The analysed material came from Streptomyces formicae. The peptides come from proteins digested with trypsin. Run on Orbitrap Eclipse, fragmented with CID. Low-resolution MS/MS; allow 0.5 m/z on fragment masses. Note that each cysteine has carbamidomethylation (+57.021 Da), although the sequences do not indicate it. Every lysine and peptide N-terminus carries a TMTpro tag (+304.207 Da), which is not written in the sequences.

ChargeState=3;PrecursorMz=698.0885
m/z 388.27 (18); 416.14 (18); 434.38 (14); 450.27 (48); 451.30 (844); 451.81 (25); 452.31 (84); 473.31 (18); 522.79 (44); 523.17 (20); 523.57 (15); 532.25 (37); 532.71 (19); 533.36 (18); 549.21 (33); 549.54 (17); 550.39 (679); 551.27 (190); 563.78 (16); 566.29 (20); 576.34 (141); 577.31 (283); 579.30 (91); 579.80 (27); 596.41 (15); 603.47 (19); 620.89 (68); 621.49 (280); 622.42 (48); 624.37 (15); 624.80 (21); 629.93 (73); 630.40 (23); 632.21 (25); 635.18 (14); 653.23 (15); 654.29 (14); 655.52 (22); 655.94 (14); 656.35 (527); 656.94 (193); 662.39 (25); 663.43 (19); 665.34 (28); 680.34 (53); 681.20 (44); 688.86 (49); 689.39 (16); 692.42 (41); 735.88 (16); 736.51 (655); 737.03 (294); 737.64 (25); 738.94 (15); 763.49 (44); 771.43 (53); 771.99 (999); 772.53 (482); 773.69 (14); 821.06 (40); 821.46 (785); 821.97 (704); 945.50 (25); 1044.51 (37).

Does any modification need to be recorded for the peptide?
No reportable modification.

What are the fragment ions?
y1 +K (451.30), y2 +V (550.39), y3 +A (621.49), y5 +AA (763.49), b6 (945.50), b7 +V (1044.51), b7^2 (522.79), b8^2 +L (579.30), b9^2 +T (629.93), b10^2 +A (665.34), b13^2 +AAA (771.99), b14^2 +V (821.46), b9-H2O^2 (620.89), b10-H2O^2 (656.35), y2 isotope (551.27)

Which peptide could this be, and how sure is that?
DSDPLIVLTAAAAVK (0.99)

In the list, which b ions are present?
b6, b7, b8, b9, b10, b13 and b14.

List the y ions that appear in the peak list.
y1, y2, y3 and y5.

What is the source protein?
Helix-turn-helix domain-containing protein (J4032_18320, A0ABY3WKS1), residues 206 to 220 (other genes whose proteins hold it: 2).